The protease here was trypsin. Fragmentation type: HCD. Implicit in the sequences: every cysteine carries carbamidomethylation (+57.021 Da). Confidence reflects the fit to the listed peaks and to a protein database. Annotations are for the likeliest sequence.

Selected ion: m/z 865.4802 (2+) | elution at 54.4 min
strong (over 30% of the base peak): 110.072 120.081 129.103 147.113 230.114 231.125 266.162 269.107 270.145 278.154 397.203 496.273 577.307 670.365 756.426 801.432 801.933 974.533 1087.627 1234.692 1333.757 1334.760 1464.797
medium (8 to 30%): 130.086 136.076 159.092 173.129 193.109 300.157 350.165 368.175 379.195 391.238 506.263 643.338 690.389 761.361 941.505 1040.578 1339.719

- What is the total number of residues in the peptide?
  Its length is 16 residues.

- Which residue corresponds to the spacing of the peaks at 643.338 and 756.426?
  The two peaks differ by 113.088; this matches leucine or isoleucine (L/I), residue mass 113.084.

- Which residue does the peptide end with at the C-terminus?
  K, that is, lysine.

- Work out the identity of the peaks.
  147.113 (y1); 278.154 (y2); 391.238 (y3); 506.263 (y4); 577.307 (y5); 690.389 (y6); 974.533 (y10); 1087.627 (y11); 1234.692 (y12); 1333.757 (y13); 1464.797 (y14); 801.432 (y15++); 266.162 (b2); 397.203 (b3); 496.273 (b4); 643.338 (b5); 756.426 (b6); 941.505 (b9); 1040.578 (b10); 1339.719 (b13); 670.365 (b13++); 129.103 (y1-H2O); 130.086 (y1-NH3); 379.195 (b3-H2O); 269.107 (int(HM)); 300.157 (int(LAD)); 368.175 (int(HMV)); 110.072 (immonium H); 120.081 (immonium F); 801.933 (y15++ isotope); 1334.760 (y13 isotope)

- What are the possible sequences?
  1. KHMVFLGGAVLADIMK: very strong

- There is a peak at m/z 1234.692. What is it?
  m/z 1234.692 = y12; the last 12 residues (FLGGAVLADIMK), charge 1+.

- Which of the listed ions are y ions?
  y1, y2, y3, y4, y5, y6, y10, y11, y12, y13, y14 and y15.

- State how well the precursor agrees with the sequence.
  We calculate m/z 865.4782, so the error is +2.3 ppm.

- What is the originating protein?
  Actin-related protein 2 (ACTR2, P61160), residues 351 to 366.